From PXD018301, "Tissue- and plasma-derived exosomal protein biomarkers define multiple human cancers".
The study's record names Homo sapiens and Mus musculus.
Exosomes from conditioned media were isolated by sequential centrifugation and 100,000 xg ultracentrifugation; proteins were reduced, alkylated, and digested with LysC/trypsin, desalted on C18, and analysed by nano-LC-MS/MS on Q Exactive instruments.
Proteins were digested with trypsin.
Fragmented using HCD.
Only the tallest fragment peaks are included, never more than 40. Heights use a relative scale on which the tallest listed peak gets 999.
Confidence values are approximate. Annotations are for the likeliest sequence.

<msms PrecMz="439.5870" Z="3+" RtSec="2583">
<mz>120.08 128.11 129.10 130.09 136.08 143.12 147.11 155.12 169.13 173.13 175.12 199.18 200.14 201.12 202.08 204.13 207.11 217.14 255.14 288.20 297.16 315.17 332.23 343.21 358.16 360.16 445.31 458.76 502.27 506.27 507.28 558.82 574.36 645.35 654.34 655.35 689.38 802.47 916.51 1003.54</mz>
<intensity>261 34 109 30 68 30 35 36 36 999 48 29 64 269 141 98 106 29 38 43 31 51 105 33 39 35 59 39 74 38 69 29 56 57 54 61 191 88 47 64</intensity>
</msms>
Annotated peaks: 147.11 [y1 +K], 332.23 [y2 +K(cam)], 445.31 [y3 +I], 574.36 [y4 +E], 689.38 [y5 +D], 802.47 [y6 +L], 916.51 [y7 +N], 458.76 [y7(2+)], 1003.54 [y8 +S], 502.27 [y8(2+)], 558.82 [y9(2+) +L], 201.12 [b2 +SL], 129.10 [y1-H2O], 130.09 [y1-NH3], 173.13 [a2], 202.08 [int(SN)], 297.16 [int(LSN-H2O)], 315.17 [int(LSN)], 358.16 [int(LDE)]
Peptide candidates:
1) SLLSNLDEIK(cam)K (75%)
2) anything else (25%)
Observed mass: 1315.739 Da